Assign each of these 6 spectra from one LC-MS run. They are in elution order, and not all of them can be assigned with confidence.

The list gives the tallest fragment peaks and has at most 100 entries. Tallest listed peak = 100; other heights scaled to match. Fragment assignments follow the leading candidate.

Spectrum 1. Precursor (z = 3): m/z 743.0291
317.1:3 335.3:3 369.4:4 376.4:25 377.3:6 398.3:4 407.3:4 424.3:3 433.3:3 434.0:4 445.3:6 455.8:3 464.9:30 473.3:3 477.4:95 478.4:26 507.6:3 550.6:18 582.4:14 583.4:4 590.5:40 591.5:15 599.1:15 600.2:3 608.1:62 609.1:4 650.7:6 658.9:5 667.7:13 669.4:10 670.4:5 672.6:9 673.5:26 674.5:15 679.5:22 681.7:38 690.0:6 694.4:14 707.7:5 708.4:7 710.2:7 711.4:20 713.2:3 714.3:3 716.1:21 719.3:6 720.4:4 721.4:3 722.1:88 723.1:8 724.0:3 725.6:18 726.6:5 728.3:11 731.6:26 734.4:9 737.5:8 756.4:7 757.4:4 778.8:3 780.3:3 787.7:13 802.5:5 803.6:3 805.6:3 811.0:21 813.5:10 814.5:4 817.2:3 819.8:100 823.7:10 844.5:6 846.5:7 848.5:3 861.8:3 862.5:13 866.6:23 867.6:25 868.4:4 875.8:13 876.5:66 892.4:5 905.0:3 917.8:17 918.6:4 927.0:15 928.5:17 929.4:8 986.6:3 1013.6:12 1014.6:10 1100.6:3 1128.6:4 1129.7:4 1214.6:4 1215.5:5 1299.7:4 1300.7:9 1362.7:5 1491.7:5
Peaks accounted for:
376.4 y1+ +K(tmt)
477.4 y2+ +T
590.5 y3+ +I
737.5 y4+ +M(ox)
866.6 y5+ +E
1013.6 y6+ +F
1128.6 y7+ +D
1299.7 y9+ +GN
823.7 y13++
445.3 b2+ +(tmt)-SQ
582.4 b3+ +H
669.4 b4+ +S
335.3 b4++
756.4 b5+ +S
813.5 b6+ +G
407.3 b6++
928.5 b7+ +N(deam)
464.9 b7++
550.6 b9++ +GN
1214.6 b10+ +D
608.1 b10++
681.7 b11++ +F
819.8 b13++ +EM(ox)
875.8 b14++ +I
848.5 y5-H2O+
672.6 b11-H2O++
377.3 y1+ M+1
478.4 y2+ M+1
583.4 b3+ M+1
591.5 y3+ M+1
670.4 b4+ M+1
757.4 b5+ M+1
814.5 b6+ M+1
929.4 b7+ M+1
ID: (tmt)-SQHSSGN(deam)GNDFEM(ox)ITK(tmt) - 0.95
Chemical formula: C87[13C]8H149N23[15N]2O34S; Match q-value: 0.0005; Neutral mass: 2226.065 Da

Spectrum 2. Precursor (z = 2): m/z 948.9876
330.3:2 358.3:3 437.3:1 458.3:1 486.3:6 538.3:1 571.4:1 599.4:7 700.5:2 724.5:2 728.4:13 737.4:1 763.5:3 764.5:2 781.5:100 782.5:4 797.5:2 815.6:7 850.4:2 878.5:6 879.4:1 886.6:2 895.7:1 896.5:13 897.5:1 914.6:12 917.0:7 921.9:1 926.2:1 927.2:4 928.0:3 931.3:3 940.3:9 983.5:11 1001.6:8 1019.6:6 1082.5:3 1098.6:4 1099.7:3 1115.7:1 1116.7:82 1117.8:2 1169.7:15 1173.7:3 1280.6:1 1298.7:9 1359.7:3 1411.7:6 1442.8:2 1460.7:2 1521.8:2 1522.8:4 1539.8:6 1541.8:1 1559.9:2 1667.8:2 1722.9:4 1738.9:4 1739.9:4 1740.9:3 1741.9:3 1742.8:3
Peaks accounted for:
437.3 y3+ +VYR
538.3 y4+ +T
724.5 y5+ +W
781.5 y6+ +G
983.5 y8+ +SN(deam)
1082.5 y9+ +V
1169.7 y10+ +S
1298.7 y11+ +E
1411.7 y12+ +L
1539.8 y13+ +Q
358.3 b1+ +(tmt)-Q
486.3 b2+ +Q
599.4 b3+ +L
728.4 b4+ +E
815.6 b5+ +S
914.6 b6+ +V
1001.6 b7+ +S
1116.7 b8+ +N(deam)
1173.7 b9+ +G
1359.7 b10+ +W
1460.7 b11+ +T
1559.9 b12+ +V
1722.9 b13+ +Y
763.5 y6-H2O+
878.5 y7-H2O+
1280.6 y11-H2O+
1521.8 y13-H2O+
1522.8 y13-NH3+
797.5 b5-H2O+
1098.6 b8-H2O+
1442.8 b11-H2O+
1541.8 b12-H2O+
330.3 a1+
458.3 a2+
571.4 a3+
700.5 a4+
896.5 y7+ or b6-H2O+
940.3 prec-H2O++
782.5 y6+ M+1
1117.8 b8+ M+1
ID: (tmt)-QQLESVSN(deam)GWTVYR - 0.99
Chemical formula: C81[13C]4H130N21[15N]O27; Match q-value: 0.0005; Neutral mass: 1895.961 Da

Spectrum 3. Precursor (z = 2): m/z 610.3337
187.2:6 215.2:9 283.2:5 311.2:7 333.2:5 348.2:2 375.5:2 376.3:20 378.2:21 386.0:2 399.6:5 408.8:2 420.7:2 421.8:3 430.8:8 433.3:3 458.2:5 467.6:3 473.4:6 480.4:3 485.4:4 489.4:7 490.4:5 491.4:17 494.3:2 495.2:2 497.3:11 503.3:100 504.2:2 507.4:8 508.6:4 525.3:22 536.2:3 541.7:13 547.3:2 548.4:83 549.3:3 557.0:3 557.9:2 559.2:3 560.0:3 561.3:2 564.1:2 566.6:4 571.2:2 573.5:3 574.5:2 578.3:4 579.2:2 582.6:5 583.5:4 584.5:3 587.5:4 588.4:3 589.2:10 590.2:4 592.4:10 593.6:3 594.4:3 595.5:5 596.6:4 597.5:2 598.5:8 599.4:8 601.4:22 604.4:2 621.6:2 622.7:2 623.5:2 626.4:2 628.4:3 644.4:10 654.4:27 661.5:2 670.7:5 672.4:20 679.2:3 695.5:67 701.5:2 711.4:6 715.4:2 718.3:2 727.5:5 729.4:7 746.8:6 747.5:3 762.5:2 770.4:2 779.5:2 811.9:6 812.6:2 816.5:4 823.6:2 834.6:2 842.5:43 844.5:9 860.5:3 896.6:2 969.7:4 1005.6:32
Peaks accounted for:
376.3 y1+ +K(tmt)
491.4 y2+ +D
548.4 y3+ +G
695.5 y4+ +F
842.5 y5+ +F
1005.6 y6+ +Y
503.3 y6++
215.2 b2+ +TI
378.2 b3+ +Y
525.3 b4+ +F
672.4 b5+ +F
729.4 b6+ +G
844.5 b7+ +D
473.4 y2-H2O+
507.4 b4-H2O+
654.4 b5-H2O+
711.4 b6-H2O+
187.2 a2+
497.3 a4+
644.4 a5+
601.4 prec-H2O++
549.3 y3+ M+1
ID: TIYFFGDK(tmt) - 0.99
Chemical formula: C57[13C]4H87N10[15N]O15; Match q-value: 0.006; Neutral mass: 1218.653 Da

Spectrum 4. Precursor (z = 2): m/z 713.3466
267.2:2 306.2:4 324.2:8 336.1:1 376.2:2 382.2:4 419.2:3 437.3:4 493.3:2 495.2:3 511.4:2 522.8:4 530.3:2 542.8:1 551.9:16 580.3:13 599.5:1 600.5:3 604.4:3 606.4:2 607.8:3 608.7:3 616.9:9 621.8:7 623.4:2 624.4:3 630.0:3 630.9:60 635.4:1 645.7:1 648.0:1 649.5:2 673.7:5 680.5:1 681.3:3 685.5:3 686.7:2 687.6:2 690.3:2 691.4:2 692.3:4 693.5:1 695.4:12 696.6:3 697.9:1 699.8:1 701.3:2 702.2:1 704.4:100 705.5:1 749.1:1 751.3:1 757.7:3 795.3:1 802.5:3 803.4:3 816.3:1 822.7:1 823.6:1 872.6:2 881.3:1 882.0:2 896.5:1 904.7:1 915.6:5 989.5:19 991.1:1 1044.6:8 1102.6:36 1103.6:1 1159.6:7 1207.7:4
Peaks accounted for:
267.2 y2+ +TF
324.2 y3+ +G
437.3 y4+ +I
623.4 y5+ +W
803.4 b6+
989.5 b7+ +W
1102.6 b8+ +I
1159.6 b9+ +G
306.2 y3-H2O+
419.2 y4-H2O+
704.4 prec-H2O++
1103.6 b8+ M+1
ID: (tmt)-QGDTGDWIGTF - 0.99
Chemical formula: C61[13C]4H93N14[15N]O21; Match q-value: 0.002; Neutral mass: 1424.679 Da

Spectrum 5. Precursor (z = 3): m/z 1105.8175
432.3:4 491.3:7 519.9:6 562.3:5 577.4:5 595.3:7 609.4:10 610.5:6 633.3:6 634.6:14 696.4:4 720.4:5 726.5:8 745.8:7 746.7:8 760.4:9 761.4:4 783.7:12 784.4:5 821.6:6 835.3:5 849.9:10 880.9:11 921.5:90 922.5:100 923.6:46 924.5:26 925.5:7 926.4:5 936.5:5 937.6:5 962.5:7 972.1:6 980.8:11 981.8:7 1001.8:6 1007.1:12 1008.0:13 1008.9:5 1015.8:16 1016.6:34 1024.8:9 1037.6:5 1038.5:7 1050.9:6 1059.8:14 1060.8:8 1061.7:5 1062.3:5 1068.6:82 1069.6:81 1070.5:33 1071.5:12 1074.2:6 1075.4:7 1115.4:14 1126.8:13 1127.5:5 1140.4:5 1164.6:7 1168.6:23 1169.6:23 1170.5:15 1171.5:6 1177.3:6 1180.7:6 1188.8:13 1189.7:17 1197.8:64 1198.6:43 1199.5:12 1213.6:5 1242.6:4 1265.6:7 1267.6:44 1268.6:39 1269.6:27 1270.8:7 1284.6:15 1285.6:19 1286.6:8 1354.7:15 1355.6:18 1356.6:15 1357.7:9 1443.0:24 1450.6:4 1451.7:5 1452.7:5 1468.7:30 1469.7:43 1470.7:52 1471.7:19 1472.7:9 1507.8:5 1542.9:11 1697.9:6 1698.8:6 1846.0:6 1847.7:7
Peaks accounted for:
432.3 y4+
595.3 y5+ +Y
921.5 y8+ +PDN
1068.6 y9+ +F
1284.6 y11+ +SE
1355.6 y12+ +A
1846.0 y16+
980.8 y17++ +N
1189.7 y21++
633.3 b4+
720.4 b5+ +S
821.6 b6+ +T
936.5 b7+ +D
1037.6 b8+ +T
1168.6 b9+ +M
1267.6 b10+ +V
1354.7 b11+ +S
1468.7 b12+ +N
783.7 b13++ +P
922.5 b15++ +MF
1015.8 b17++ +DA
577.4 y5-H2O+
1451.7 b12-NH3+
1470.7 y13+ or y26++
1268.6 b10+ M+1
1356.6 y12+ M+1
ID: (tmt)-GSQMSTDTMVSNPMFDASEFPDNYEAGR picked at isotope +2 - 0.98
Chemical formula: C136[13C]4H210N35[15N]O51S3; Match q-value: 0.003; Neutral mass: 3314.431 Da (M+2 peak)

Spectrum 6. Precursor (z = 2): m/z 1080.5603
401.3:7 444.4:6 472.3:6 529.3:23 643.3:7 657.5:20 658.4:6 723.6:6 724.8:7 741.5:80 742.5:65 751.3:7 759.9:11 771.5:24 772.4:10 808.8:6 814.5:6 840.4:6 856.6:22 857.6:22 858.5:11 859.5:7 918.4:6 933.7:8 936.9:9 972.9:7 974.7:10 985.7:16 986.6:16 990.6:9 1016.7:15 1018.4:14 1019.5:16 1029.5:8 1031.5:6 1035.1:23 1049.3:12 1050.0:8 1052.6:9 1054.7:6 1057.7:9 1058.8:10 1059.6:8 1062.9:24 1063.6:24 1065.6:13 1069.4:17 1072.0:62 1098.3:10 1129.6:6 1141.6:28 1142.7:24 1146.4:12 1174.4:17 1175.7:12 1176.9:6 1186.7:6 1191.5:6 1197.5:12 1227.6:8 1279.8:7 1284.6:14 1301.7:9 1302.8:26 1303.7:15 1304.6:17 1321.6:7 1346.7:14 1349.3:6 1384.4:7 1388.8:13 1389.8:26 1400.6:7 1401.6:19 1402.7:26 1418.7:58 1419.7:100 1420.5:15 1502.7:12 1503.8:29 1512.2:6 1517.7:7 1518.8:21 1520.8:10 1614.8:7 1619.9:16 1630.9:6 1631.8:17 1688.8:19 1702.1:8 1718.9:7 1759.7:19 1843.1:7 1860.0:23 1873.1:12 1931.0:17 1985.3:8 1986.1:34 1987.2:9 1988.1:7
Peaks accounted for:
401.3 y3+ +LLR
857.6 y7+
986.6 y8+ +E
1142.7 y10+ +GV
1302.8 y11+ +C(cam)
1389.8 y12+ +S
1503.8 y13+ +N
1631.8 y14+ +Q
1688.8 y15+ +G
1860.0 y17+ +GN
472.3 b3+ +(tmt)-AGN
529.3 b4+ +G
657.5 b5+ +Q
771.5 b6+ +N
858.5 b7+ +S
1018.4 b8+ +C(cam)
1418.7 b12+
1517.7 b13+ +V
1630.9 b14+ +L
1759.7 b15+ +Q(deam)
1873.1 b16+ +L
1986.1 b17+ +L
1614.8 y14-NH3+
1843.1 y17-NH3+
1400.6 b12-H2O+
1401.6 b12-NH3+
444.4 a3+
990.6 a8+
1072.0 prec-H2O++
658.4 b5+ M+1
772.4 b6+ M+1
859.5 b7+ M+1
1987.2 b17+ M+1
ID: (tmt)-AGNGQNSC(cam)GVEDVLQ(deam)LLR - 0.65; else (tmt)-AGNGQNSC(cam)GVEDVLQLLR picked at isotope +1 - 0.15; else (tmt)-AGN(deam)GQNSC(cam)GVEDVLQLLR - 0.05
Neutral mass: 2159.106 Da

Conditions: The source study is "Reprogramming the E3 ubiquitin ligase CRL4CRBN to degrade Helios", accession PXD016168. The analysed material came from Homo sapiens. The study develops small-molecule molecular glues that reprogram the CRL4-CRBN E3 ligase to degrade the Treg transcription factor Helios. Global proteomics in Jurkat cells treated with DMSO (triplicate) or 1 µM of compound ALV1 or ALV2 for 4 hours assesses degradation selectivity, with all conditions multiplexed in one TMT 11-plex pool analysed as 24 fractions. Conditions of this sample: run type: fraction series; strain: Jurkat; material: cells; health: T-cell acute lymphoblastic leukemia cell line; time: 4 hours; tmt channels: vehicle (DMSO) x3, ALV1 1 µM, ALV2 1 µM; fraction: 15. The protein sample was treated with trypsin for digestion. Recorded with CID fragmentation (instrument: Orbitrap Fusion Lumos). Low-resolution MS/MS; allow 0.5 m/z on fragment masses.